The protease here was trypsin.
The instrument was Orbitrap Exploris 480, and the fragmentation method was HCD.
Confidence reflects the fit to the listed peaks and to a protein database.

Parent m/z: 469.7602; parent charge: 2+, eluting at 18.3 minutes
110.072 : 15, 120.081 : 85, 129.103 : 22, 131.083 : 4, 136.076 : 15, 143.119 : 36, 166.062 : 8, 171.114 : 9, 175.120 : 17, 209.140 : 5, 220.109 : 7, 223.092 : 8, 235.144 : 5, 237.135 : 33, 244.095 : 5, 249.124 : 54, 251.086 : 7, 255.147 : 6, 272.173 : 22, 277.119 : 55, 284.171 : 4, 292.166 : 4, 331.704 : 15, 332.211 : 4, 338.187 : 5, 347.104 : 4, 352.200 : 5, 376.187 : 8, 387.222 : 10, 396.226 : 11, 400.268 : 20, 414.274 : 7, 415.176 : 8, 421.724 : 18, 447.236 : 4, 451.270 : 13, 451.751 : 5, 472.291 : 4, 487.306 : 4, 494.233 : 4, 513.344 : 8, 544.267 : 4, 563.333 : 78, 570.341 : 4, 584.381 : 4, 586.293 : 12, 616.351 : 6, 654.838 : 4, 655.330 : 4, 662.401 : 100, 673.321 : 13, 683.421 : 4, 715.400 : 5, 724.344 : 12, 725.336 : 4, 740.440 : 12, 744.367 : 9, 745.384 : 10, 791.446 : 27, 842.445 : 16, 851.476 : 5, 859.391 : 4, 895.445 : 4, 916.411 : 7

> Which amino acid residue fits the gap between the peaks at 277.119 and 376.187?
A residue mass of 99.068, that of valine (V), matches the observed gap of 99.068.

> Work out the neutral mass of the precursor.
It is 937.506 Da, since (m/z − 1.00728) × 2 gives that value.

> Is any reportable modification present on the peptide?
Negative.

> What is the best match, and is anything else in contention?
FEVYKPR, 99%

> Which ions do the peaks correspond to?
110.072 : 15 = unassigned, 120.081 : 85 = F immonium, 129.103 : 22 = unassigned, 131.083 : 4 = unassigned, 136.076 : 15 = Y immonium, 143.119 : 36 = unassigned, 166.062 : 8 = unassigned, 171.114 : 9 = unassigned, 175.120 : 17 = y1, 209.140 : 5 = unassigned, 220.109 : 7 = unassigned, 223.092 : 8 = unassigned, 235.144 : 5 = unassigned, 237.135 : 33 = unassigned, 244.095 : 5 = unassigned, 249.124 : 54 = a2, 251.086 : 7 = unassigned, 255.147 : 6 = y2-NH3, 272.173 : 22 = y2, 277.119 : 55 = b2, 284.171 : 4 = unassigned, 292.166 : 4 = YK internal, 331.704 : 15 = y5^2+, 332.211 : 4 = unassigned, 338.187 : 5 = unassigned, 347.104 : 4 = unassigned, 352.200 : 5 = unassigned, 376.187 : 8 = b3, 387.222 : 10 = y6-H2O^2+, 396.226 : 11 = y6^2+, 400.268 : 20 = y3, 414.274 : 7 = unassigned, 415.176 : 8 = unassigned, 421.724 : 18 = unassigned, 447.236 : 4 = unassigned, 451.270 : 13 = unassigned, 451.751 : 5 = unassigned, 472.291 : 4 = unassigned, 487.306 : 4 = unassigned, 494.233 : 4 = unassigned, 513.344 : 8 = unassigned, 544.267 : 4 = unassigned, 563.333 : 78 = y4, 570.341 : 4 = unassigned, 584.381 : 4 = unassigned, 586.293 : 12 = unassigned, 616.351 : 6 = unassigned, 654.838 : 4 = unassigned, 655.330 : 4 = unassigned, 662.401 : 100 = y5, 673.321 : 13 = unassigned, 683.421 : 4 = unassigned, 715.400 : 5 = unassigned, 724.344 : 12 = unassigned, 725.336 : 4 = unassigned, 740.440 : 12 = unassigned, 744.367 : 9 = unassigned, 745.384 : 10 = unassigned, 791.446 : 27 = y6, 842.445 : 16 = unassigned, 851.476 : 5 = unassigned, 859.391 : 4 = unassigned, 895.445 : 4 = unassigned, 916.411 : 7 = unassigned

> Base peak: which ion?
The peak at m/z 662.401 belongs to y5, i.e. the last 5 residues (VYKPR), charge 1+.